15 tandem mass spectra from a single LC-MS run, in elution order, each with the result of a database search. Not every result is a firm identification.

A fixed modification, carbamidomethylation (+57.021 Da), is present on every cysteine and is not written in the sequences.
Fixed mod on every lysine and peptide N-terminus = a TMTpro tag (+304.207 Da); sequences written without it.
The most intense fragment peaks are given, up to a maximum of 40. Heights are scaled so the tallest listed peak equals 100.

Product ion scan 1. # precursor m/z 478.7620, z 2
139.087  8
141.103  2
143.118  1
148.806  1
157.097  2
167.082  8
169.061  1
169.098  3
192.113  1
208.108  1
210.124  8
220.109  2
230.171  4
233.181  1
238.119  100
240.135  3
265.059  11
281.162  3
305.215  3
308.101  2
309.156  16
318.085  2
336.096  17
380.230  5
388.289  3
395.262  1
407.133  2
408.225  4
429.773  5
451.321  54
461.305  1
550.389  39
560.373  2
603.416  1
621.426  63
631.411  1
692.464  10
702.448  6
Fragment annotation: none made
Call: unidentified

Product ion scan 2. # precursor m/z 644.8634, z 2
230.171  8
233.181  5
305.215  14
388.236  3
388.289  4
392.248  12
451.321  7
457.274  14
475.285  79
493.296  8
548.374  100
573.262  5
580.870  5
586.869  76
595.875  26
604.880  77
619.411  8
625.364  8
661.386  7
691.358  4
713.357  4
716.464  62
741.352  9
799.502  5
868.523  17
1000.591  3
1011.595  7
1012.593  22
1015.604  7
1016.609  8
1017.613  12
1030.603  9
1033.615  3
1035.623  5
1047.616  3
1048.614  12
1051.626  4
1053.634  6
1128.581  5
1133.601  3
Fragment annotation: none made
Call: no peptide assigned

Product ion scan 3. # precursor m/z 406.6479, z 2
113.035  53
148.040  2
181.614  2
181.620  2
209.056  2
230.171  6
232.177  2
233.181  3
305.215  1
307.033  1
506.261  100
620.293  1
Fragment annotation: none made
Call: no reliable match

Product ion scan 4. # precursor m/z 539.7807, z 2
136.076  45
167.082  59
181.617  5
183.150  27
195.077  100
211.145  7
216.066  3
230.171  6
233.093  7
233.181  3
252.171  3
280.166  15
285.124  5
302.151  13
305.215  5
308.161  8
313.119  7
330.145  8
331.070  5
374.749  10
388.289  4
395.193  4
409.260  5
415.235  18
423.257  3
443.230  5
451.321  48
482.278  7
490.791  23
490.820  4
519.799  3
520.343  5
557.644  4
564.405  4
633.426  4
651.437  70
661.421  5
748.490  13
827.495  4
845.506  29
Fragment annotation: none made
Call: not identified

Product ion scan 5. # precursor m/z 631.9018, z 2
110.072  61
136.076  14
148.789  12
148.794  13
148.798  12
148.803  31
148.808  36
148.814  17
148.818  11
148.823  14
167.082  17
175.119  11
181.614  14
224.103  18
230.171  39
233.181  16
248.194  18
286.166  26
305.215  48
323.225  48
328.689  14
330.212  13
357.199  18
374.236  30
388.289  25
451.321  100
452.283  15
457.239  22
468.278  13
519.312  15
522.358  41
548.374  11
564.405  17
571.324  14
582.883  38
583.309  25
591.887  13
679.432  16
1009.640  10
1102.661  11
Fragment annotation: none made
Call: none found

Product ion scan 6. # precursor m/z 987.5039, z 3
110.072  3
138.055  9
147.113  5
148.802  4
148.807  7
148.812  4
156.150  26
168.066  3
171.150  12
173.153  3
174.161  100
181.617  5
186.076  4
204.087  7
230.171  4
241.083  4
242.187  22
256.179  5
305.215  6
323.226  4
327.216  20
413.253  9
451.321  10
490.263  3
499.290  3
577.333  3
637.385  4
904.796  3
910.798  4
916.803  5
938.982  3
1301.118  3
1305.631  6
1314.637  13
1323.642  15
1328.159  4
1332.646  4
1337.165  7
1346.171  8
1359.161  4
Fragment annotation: none made
Call: no confident match

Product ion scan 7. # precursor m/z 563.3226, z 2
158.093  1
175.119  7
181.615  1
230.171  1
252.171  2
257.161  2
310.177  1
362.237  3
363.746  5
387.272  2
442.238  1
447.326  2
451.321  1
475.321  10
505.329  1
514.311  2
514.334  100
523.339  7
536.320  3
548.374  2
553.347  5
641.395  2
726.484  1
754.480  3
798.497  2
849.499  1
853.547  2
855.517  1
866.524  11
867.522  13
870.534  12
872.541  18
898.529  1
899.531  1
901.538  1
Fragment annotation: y1 175.119; y3 387.272; b1 362.237; b2 475.321; y1-NH3 158.093; y2-NH3 257.161; y5-H3PO4 553.347; b4-H3PO4 641.395; b5-H3PO4 754.480; b6-H3PO4 853.547; a2 447.326; parent-H3PO4++ 514.334
Call: GIPS[Phospho]IVR
ID confidence: 75%
Not ruled out: anything else [25%]

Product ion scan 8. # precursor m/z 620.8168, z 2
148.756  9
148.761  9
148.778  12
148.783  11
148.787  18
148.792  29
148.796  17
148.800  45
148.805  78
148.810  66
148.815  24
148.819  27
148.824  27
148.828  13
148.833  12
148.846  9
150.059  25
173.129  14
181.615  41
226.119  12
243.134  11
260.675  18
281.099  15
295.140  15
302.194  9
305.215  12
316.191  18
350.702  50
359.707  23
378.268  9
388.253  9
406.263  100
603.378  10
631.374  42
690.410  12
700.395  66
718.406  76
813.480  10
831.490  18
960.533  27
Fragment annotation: none made
Call: unidentified

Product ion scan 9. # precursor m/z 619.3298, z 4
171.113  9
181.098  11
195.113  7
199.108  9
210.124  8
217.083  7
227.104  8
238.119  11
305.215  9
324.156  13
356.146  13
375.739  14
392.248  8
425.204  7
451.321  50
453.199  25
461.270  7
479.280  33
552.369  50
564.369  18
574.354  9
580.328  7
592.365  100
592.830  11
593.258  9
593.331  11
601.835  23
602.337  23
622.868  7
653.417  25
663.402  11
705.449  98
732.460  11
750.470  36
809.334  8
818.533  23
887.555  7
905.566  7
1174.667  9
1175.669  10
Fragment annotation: none made
Call: none found

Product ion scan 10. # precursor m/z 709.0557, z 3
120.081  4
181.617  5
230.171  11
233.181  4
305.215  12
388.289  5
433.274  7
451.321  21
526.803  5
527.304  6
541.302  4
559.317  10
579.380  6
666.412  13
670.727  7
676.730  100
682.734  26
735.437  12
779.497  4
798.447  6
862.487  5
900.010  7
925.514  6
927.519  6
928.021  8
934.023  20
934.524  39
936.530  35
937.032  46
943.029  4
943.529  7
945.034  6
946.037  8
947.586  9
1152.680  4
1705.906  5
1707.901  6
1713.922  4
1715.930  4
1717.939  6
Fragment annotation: none made
Call: none found

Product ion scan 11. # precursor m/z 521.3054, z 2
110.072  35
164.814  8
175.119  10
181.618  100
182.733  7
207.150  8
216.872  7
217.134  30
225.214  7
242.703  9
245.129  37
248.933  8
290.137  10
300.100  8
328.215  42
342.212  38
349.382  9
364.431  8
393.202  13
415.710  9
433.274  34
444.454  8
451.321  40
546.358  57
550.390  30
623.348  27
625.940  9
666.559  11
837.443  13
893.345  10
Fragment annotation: none made
Call: no confident match

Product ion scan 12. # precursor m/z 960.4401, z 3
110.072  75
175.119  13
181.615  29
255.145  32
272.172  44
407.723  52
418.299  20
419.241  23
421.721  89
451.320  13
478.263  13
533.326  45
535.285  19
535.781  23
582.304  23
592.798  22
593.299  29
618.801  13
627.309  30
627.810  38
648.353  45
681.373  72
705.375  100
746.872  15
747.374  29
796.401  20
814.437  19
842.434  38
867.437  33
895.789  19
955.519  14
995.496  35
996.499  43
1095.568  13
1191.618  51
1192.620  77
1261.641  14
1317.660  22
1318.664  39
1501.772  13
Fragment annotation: none made
Call: no confident match

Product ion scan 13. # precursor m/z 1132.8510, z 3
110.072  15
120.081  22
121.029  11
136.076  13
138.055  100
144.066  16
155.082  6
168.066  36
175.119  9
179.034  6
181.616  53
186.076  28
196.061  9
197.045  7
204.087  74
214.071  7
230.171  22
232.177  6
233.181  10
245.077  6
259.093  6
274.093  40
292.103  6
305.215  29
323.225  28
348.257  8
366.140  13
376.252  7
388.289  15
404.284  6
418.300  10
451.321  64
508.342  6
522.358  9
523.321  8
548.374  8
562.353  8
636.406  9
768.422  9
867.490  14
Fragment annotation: none made
Call: no confident match

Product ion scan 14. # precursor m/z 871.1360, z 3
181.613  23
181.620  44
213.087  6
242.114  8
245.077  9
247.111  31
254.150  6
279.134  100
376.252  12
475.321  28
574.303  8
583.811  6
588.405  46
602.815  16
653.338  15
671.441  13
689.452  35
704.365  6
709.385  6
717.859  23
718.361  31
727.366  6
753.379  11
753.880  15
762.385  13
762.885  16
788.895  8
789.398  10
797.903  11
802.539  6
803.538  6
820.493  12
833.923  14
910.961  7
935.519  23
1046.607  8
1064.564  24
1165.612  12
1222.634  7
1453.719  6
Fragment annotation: none made
Call: unknown

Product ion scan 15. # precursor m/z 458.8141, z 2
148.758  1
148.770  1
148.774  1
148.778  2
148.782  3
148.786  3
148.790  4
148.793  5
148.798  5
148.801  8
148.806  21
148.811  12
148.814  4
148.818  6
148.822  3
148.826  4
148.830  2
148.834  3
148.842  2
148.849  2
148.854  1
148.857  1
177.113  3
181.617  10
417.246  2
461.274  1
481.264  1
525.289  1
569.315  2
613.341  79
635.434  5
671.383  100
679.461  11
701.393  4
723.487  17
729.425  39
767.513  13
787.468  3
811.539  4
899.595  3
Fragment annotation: none made
Call: unidentified

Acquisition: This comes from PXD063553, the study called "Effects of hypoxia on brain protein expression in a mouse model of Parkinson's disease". The sample was taken from Mus musculus. The study tests whether chronic continuous hypoxia (11% oxygen) prevents neurodegeneration in a mouse Parkinson's disease model made by intrastriatal injection of alpha-synuclein preformed fibrils, with alpha-synuclein monomer as the control. Substantia nigra proteomes and phosphoproteomes from four groups (monomer or fibril injection, each under normoxia or hypoxia) were quantified by TMTpro multiplexing. Sample details: strain: C57BL/6J; material: substantia nigra; extract: phosphopeptide enrichment (Fe-NTA); method: TMTpro multiplex, Orbitrap LC-MS/MS; mixed conditions: alpha-synuclein monomer or preformed fibril injection, normoxia (21% oxygen) or hypoxia (11% oxygen). Peptides were produced with trypsin as the protease. Precursor fragmentation: HCD.